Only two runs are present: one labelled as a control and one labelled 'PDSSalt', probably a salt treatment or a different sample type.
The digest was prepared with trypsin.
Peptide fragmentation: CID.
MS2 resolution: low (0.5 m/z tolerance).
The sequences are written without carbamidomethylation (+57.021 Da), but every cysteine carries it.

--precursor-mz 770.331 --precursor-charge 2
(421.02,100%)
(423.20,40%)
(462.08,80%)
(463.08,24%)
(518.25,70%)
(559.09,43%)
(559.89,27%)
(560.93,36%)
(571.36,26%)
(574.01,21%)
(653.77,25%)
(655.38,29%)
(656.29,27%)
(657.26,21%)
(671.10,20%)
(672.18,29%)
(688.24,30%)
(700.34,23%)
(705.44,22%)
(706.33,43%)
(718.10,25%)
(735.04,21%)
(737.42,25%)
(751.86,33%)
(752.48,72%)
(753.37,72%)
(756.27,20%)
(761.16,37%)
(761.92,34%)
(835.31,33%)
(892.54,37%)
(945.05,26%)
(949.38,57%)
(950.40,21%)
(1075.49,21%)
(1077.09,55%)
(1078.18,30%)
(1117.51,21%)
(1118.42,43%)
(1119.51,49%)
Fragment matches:
518.25  y_5
835.31  y_8
892.54  y_9
949.38  y_10
653.77  y_14²⁺
1118.42  b_13-H2O
761.16  prec-H2O²⁺
950.40  y_10 isotope
Peptide matches:
1) YAGGNQGGPGYGGDNR	0.90
Molecular formula: C63H90N22O24
Theoretical neutral mass: 1538.6498 Da
Backbone bonds with an ion: 5 of 15
Order not shown by the fragments: Y1-A2, G3-Q6, P9-Y11, G12-R16